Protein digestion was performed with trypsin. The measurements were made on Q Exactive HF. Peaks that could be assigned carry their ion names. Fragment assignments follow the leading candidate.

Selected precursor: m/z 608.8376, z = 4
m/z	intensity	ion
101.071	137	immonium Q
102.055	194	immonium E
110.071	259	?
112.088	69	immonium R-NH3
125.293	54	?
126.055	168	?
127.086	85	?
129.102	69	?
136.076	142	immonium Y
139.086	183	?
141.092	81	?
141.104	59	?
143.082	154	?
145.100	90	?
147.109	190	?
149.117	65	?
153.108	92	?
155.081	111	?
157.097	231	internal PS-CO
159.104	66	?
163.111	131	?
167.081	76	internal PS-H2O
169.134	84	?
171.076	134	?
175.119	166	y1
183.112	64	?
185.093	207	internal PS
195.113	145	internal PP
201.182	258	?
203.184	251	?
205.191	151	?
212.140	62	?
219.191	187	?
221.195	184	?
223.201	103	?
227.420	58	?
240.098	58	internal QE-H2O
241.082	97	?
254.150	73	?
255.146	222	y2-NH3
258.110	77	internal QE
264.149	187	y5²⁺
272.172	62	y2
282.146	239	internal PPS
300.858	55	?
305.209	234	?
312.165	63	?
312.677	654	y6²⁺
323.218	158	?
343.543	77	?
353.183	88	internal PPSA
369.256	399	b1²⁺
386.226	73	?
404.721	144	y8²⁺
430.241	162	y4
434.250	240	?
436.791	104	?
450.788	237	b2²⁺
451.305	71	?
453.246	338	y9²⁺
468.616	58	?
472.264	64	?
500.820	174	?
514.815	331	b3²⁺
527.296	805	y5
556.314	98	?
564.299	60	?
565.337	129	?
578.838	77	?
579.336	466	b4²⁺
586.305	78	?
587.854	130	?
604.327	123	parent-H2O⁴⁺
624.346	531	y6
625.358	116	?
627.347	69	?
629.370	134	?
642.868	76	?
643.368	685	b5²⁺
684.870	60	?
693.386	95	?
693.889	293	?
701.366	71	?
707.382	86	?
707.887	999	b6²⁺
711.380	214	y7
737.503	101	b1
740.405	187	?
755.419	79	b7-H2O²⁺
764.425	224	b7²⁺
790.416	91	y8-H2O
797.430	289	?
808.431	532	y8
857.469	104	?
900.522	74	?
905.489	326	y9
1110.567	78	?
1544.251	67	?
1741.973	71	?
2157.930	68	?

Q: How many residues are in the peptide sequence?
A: A total of 16 residues.

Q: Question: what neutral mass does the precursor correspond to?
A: The value is 2431.321 Da, the product of (m/z − 1.00728) and 4.

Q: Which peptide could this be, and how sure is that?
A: [+304.2054]-K[+304.2054]YQEQELPPSPPSAPR
Probability correct: 99%

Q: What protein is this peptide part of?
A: RAS related (RRAS, A0A8C2RT55), residues 214 to 229.

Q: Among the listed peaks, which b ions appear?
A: b1, b2, b3, b4, b5, b6 and b7.

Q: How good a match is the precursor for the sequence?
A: We calculate m/z 608.8403, so the error is -4.4 ppm.

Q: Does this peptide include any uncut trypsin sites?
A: Yes: after K1 (1 in all).